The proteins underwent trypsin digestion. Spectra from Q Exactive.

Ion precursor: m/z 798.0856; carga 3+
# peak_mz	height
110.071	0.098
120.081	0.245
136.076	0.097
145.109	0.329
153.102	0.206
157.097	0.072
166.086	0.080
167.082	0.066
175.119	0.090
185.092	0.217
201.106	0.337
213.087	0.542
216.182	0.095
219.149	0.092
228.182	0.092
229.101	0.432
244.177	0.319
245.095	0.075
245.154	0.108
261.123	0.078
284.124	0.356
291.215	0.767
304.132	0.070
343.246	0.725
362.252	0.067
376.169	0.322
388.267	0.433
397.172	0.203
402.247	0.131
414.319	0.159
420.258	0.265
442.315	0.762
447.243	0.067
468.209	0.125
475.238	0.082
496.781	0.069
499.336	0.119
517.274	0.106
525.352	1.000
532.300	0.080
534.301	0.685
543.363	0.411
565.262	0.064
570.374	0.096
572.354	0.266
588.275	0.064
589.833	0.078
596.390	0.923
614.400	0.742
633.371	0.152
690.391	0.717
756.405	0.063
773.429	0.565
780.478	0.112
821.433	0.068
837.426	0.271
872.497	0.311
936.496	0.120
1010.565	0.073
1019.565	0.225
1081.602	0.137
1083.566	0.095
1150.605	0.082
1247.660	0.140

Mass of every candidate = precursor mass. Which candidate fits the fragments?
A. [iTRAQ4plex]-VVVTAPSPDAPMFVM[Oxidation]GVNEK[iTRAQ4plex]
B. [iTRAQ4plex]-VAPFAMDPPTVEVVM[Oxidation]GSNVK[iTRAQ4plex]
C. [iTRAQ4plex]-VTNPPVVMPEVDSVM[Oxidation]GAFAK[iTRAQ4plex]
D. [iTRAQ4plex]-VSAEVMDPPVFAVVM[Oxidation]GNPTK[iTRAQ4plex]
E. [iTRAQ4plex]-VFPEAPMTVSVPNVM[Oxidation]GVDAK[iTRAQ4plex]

Answer: A
How many b and y ions does each candidate match? 15 for A, 2 for B, 3 for C, 3 for D and 4 for E.

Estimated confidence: 99%
Fragment matches: imm F 120.081, whole tag 145.109, int(GV) 157.097, int(PS-H2O) 167.082, int(PS) 185.092, int(PM-CO) 201.106, int(PD) 213.087, a1 216.182, int(PM) 229.101, b1 244.177, int(PDA) 284.124, y1 291.215, int(VM[Oxidation]G) 304.132, b2 343.246, int(PMF) 376.169, int(PSPD) 397.172, y2-H2O 402.247, a3 414.319, y2 420.258, b3 442.315, int(PSPDA) 468.209, int(PMFV) 475.238, y3-NH3 517.274, b4-H2O 525.352, y3 534.301, b4 543.363, int(PSPDAP) 565.262, b5-H2O 596.390, b5 614.400, y4 633.371, y5 690.391, y6-CH4SO 773.429, b7-H2O 780.478, y6 837.426, y7-CH4SO 872.497, y7 936.496, b9 1010.565, y8-CH4SO 1019.565, b10 1081.602, y8 1083.566, y9-CH4SO 1150.605, y10-CH4SO 1247.660